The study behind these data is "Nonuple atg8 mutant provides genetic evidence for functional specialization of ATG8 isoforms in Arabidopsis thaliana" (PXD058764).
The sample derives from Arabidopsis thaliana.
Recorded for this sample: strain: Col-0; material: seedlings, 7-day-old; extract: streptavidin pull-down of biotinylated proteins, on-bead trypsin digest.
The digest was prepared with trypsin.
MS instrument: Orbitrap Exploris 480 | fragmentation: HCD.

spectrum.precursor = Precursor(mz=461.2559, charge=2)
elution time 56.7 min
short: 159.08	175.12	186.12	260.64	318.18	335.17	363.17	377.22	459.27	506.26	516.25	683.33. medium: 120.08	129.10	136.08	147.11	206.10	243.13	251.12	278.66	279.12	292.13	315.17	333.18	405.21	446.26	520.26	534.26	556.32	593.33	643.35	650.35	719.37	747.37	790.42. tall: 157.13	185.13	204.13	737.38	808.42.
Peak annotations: y1 at 147.11, y2 at 204.13, y3 at 333.18, y4 at 446.26, y5 at 593.33, y6 at 650.35, y7 at 737.38, y8 at 808.42, b2 at 185.13, y1-H2O at 129.10, y2-H2O at 186.12, y3-H2O at 315.17, y7-H2O at 719.37, y8-H2O at 790.42, a2 at 157.13, internal AS at 159.08, internal LE at 243.13, internal SGF at 292.13, internal GFL at 318.18, internal ASGF at 363.17, internal SGFL at 405.21, imm. F at 120.08
Best match: LASGFLEGK
How sure: almost certain
Modified residues: none
Chemical formula: C42H68N10O13
Error: +0.6 ppm
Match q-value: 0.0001
Stretches of unproven order: none